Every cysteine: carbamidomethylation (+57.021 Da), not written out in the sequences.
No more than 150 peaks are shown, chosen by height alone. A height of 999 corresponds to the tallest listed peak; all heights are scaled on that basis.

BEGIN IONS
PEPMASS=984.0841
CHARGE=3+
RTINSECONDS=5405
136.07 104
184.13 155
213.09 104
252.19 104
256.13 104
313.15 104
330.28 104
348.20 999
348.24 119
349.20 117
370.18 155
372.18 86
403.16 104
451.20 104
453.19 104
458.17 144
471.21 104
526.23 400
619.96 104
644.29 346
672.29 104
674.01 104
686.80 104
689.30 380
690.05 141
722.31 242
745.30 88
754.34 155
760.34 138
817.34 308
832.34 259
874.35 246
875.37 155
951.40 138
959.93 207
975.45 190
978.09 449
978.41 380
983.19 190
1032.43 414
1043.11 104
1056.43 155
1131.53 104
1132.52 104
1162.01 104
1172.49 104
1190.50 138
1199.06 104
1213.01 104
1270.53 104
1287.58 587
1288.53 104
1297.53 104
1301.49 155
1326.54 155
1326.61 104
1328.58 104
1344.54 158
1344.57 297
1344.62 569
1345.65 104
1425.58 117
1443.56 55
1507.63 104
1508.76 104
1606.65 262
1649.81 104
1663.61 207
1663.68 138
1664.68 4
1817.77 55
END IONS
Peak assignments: y5+ 526.23 | y6+ +Y 689.30 | y7+ +A 760.34 | y10+ +TGG 975.45 | y11+ +G 1032.43 | y13+ +GT 1190.50 | y14+ +P 1287.58 | y14++ 644.29 | y15+ +G 1344.57 | y16+ +Y 1507.63 | y16++ 754.34 | b15++ 722.31 | b16+ +Y 1606.65 | b17+ +G 1663.68 | b17++ 832.34 | b19+ +PG 1817.77 | b26++ 1213.01 | y13-H2O+ 1172.49 | y14-NH3+ 1270.53 | y28-NH3++ 1288.53 | b13-H2O+ 1297.53 | b15-H2O+ 1425.58 | b20-NH3++ 951.40 | p-H2O+++ 978.09 | p-NH3+++ 978.41 | internal PGT 256.13 | b17+ isotope 1664.68
Peptide call: DNQQHM[+15.9949]ATGTGTGGAYGPGTGTGGAYGQQGH
Estimated probability: 0.90
Not ruled out: none close
Modifications: oxidation on M6 | Chemical formula: C119H176N40O47S | Calculated mass: 2949.2332 Da | Mass error: -0.9 ppm | Intensity explained: 46% | Bond coverage: 10 of 30 | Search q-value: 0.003 | Cleavage: one end was not made by the enzyme | Residues whose order the peaks leave open: D1-A15, T22-G24, G27-H31

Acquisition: The study asks how abscisic acid signalling through protein phosphorylation changes during after-ripening, when barley seed dormancy is lost. Phosphoproteomes of embryos from barley grains were compared. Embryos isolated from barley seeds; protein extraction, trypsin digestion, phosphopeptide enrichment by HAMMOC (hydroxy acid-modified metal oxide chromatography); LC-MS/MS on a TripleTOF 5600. Recorded for this sample: organism: Hordeum vulgare; material: seed embryo; extract: phosphopeptide enrichment (HAMMOC). Cleaved with trypsin. Which instrument? TripleTOF 5600.